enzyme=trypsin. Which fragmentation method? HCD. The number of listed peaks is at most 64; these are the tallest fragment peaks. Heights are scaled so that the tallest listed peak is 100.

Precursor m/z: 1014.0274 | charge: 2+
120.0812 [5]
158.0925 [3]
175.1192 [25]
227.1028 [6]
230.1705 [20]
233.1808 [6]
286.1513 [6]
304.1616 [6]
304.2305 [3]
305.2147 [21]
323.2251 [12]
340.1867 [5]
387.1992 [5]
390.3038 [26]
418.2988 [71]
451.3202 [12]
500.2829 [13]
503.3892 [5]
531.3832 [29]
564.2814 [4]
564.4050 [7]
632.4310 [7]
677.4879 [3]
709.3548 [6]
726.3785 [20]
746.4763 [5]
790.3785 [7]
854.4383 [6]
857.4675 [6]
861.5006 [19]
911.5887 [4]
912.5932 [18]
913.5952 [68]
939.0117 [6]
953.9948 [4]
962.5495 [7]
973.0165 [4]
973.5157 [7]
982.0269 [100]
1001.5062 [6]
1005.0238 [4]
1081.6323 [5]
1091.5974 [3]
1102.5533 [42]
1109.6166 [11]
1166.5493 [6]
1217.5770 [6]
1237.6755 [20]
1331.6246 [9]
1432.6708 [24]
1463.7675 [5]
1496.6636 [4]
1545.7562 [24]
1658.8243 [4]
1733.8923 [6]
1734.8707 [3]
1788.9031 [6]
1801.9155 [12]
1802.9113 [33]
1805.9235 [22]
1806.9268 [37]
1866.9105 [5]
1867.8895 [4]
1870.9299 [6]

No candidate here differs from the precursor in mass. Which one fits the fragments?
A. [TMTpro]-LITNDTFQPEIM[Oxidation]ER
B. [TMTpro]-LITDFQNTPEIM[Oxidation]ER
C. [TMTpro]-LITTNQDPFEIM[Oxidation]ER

Answer: A
Count the b and y ions that match: 15 for A, 10 for B and 8 for C.

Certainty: high
Fragment annotation: 175.1192 is y1; 304.1616 is y2; 564.2814 is y4; 790.3785 is y6; 1166.5493 is y9; 1496.6636 is y12; 418.2988 is b1; 531.3832 is b2; 632.4310 is b3; 746.4763 is b4; 861.5006 is b5; 962.5495 is b6; 1109.6166 is b7; 1237.6755 is b8; 1463.7675 is b10; 158.0925 is y1-NH3; 286.1513 is y2-H2O; 387.1992 is y3-CH4SO; 500.2829 is y4-CH4SO; 726.3785 is y6-CH4SO; 854.4383 is y7-CH4SO; 1001.5062 is y8-CH4SO; 1102.5533 is y9-CH4SO; 1217.5770 is y10-CH4SO; 1331.6246 is y11-CH4SO; 1432.6708 is y12-CH4SO; 1545.7562 is y13-CH4SO; 1091.5974 is b7-H2O; 390.3038 is a1; 503.3892 is a2; 982.0269 is p-CH4SO^2; 1005.0238 is p-H2O^2; 340.1867 is PEI internal; 120.0812 is Imm-F; 305.2147 is whole tag